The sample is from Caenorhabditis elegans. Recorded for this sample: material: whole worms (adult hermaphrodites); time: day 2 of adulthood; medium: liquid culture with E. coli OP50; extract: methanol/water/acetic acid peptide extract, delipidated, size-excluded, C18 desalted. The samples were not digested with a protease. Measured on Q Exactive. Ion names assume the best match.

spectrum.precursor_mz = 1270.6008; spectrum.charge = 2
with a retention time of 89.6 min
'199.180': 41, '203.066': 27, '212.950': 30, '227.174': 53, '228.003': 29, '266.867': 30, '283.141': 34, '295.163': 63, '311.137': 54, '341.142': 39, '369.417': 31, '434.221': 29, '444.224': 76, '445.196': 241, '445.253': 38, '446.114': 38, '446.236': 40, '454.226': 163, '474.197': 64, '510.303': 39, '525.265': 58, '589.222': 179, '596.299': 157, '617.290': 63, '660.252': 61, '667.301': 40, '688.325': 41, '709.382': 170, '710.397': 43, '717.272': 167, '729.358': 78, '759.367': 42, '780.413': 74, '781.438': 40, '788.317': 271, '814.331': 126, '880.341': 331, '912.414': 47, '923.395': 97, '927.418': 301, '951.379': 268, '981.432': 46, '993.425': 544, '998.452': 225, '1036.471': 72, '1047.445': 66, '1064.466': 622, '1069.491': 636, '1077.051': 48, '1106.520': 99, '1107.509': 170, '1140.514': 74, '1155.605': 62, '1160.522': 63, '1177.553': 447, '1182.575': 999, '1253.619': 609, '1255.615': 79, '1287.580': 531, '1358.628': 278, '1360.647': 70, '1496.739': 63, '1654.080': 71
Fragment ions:
y2+: 295.163
y10+: 1287.580
y11+: 1358.628
b2+: 311.137
b3+: 474.197
b7+: 814.331
b8+: 927.418
b9+: 998.452
b10+: 1069.491
b11+: 1182.575
b12+: 1253.619
a2+: 283.141
int II-CO: 199.180
int II: 227.174
int PDGA: 341.142
int PDGAI: 454.226
int PDGAIA: 525.265
int PNDFD: 589.222
Call: FYYPDGAIAAIAPNDFDQYIIY (high)
Modifications: none
Error: -3.0 ppm
Bonds covered: 9 of 21
Neutral mass: 2539.187 Da
Order not shown by the fragments: F1-Y2, P4-A7, P13-I20, I21-Y22